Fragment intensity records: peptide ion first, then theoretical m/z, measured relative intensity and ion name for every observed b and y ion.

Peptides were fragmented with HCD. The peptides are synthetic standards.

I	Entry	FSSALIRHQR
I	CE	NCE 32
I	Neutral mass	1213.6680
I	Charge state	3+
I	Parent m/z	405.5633
#m/z	rel_int	ion
175.12	222	y1
235.11	58	b2
298.67	8	y4(2+)
303.18	46	y2
355.21	42	y5(2+)
411.76	93	y6(2+)
440.24	110	y3
447.28	126	y7(2+)
490.79	718	y8(2+)
534.31	999	y9(2+)

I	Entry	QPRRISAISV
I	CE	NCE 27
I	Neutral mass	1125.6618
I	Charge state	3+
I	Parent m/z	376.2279
#m/z	rel_int	ion
118.09	312	y1
205.12	207	y2
369.72	23	b6(2+)
405.24	360	b7(2+)
461.78	623	b8(2+)
505.30	999	b9(2+)
738.44	66	b6

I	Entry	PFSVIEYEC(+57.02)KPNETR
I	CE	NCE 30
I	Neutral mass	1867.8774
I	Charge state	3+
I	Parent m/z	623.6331
#m/z	rel_int	ion
175.12	46	y1
245.13	354	b2
276.17	212	y2
308.66	47	y5(2+)
332.16	216	b3
372.70	28	y6(2+)
405.21	39	y3
431.23	125	b4
452.72	96	y7(2+)
517.24	54	y8(2+)
544.31	45	b5
598.77	268	y9(2+)
616.30	717	y5
663.29	269	y10(2+)
673.36	113	b6
719.84	520	y11(2+)
744.40	141	y6
769.37	184	y12(2+)
812.89	999	y13(2+)
886.42	447	y14(2+)
904.43	144	y7
1033.47	130	y8
1196.54	107	y9
1325.58	84	y10
1438.66	37	y11

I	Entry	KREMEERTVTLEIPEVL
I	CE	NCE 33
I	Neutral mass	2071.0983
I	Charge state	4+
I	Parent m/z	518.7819
#m/z	rel_int	ion
132.10	767	y1
231.17	127	y2
285.20	9	b2
402.19	10	b6(2+)
420.88	9	b10(3+)
457.27	16	y4
458.58	11	b11(3+)
480.24	5	b7(2+)
501.59	97	b12(3+)
539.29	14	b13(3+)
570.35	32	y5
571.64	13	b14(3+)
580.30	16	b9(2+)
614.65	8	b15(3+)
630.82	42	b10(2+)
635.37	9	y11(2+)
674.33	9	b5
687.36	97	b11(2+)
699.39	14	y6
751.89	999	b12(2+)
808.43	611	b13(2+)
856.95	9	b14(2+)
921.47	293	b15(2+)

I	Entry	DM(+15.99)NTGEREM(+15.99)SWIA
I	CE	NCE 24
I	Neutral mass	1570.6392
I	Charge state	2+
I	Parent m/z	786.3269
#m/z	rel_int	ion
203.14	326	y2
263.07	169	b2
377.11	67	b3
389.22	52	y3
478.16	136	b4
548.71	69	b9(2+)
592.22	194	b10(2+)
664.22	30	b6
685.26	999	b11(2+)
741.80	558	b12(2+)
820.33	46	b7
908.43	28	y7
949.37	50	b8
1094.49	73	y9
1096.40	195	b9
1183.44	279	b10
1195.54	37	y10
1309.58	49	y11
1369.51	273	b11

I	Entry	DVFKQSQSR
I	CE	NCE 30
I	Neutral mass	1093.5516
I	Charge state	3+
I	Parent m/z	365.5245
#m/z	rel_int	ion
175.12	525	y1
215.10	103	b2
262.15	159	y2
367.20	241	y6(2+)
390.21	107	y3
440.74	115	y7(2+)
477.24	433	y4
490.27	28	y8(2+)
605.30	999	y5
733.40	49	y6

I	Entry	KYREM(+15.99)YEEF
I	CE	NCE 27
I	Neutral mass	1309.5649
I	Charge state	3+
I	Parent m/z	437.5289
#m/z	rel_int	ion
166.09	999	y1
362.68	45	b5(2+)
444.21	365	b6(2+)
508.73	719	b7(2+)
573.25	830	b8(2+)
724.34	46	b5
1016.45	70	b7

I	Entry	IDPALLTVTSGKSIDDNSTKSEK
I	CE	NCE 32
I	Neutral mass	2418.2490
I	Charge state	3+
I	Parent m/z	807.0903
#m/z	rel_int	ion
147.11	112	y1
229.12	297	b2
276.16	66	y2
326.17	91	b3
363.19	150	y3
397.21	285	y7(2+)
397.21	285	b4
491.28	108	y4
510.29	238	b5
592.33	61	y5
612.29	47	y11(2+)
623.38	63	b6
676.34	60	y12(2+)
679.36	73	y6
704.85	127	y13(2+)
748.37	164	y14(2+)
793.41	166	y7
798.89	555	y15(2+)
848.42	413	y16(2+)
898.95	999	y17(2+)
908.43	163	y8
955.49	921	y18(2+)
1012.03	565	y19(2+)
1023.46	217	y9
1047.55	329	y20(2+)
1096.08	557	y21(2+)
1136.54	136	y10
1223.57	261	y11
1408.69	79	y13
1495.72	86	y14
1596.77	111	y15

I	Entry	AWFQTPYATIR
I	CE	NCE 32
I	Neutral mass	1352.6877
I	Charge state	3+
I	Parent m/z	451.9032
#m/z	rel_int	ion
175.12	653	y1
258.12	999	b2
288.20	127	y2
360.71	238	y6(2+)
389.25	269	y3
405.19	146	b3
460.29	708	y4
533.25	68	b4
623.35	558	y5
634.30	74	b5
720.40	585	y6
821.45	87	y7
1096.58	26	y9

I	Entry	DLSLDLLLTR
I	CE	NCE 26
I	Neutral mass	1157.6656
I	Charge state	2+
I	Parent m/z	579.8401
#m/z	rel_int	ion
175.12	34	y1
229.12	383	b2
276.17	128	y2
316.15	232	b3
389.25	205	y3
429.23	62	b4
465.78	74	y8(2+)
502.33	211	y4
522.33	11	y9(2+)
544.26	59	b5
615.42	212	y5
657.35	63	b6
730.45	688	y6
770.43	57	b7
843.53	316	y7
883.51	27	b8
930.56	999	y8
984.56	7	b9